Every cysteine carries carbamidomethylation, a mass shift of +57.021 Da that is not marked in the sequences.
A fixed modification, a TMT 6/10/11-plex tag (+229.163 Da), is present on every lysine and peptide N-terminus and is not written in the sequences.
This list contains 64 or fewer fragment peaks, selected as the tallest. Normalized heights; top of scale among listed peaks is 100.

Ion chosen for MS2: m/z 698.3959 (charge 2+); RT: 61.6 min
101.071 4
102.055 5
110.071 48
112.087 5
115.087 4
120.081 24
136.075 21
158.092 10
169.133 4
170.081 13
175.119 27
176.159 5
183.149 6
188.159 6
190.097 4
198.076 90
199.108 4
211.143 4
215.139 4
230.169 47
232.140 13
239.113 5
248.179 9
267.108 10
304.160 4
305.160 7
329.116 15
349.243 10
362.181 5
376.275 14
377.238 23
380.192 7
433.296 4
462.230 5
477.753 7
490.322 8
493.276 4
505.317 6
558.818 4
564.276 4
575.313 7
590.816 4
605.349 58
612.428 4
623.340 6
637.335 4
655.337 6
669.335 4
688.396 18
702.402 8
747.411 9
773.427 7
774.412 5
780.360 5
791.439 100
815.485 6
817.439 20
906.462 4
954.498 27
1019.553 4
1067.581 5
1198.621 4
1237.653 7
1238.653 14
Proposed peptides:
1) FLDPITGTFR: confident
Elemental formula: C63[13C]4H103N14[15N]O17
Theoretical neutral mass: 1394.7761 Da
Mass error: +0.8 ppm
Share of listed intensity explained: 42%
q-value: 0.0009
Neutral mass: 1394.777 Da
Peak assignments: 112.087 (immonium R-NH3), 120.081 (immonium F), 158.092 (y1-NH3), 175.119 (y1), 230.169 (cleaved tag), 305.160 (y2-NH3), 349.243 (a1), 377.238 (b1), 490.322 (b2), 564.276 (y5-NH3), 605.349 (b3), 702.402 (b4), 773.427 (y7-H2O), 774.412 (y7-NH3), 791.439 (y7), 815.485 (b5), 906.462 (y8), 1019.553 (y9)

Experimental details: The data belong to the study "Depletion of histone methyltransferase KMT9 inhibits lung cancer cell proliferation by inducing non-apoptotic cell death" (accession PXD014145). The specimen is from Homo sapiens. Experimental condition: strain: A549; material: cells; time: 3 days after transfection; medium: DMEM with 10% fetal calf serum; mixed conditions: siControl and siKMT9alpha knock-down, 4 replicates each. Digestion was done with trypsin. The fragmentation method was HCD, and the measurements were made on Q Exactive.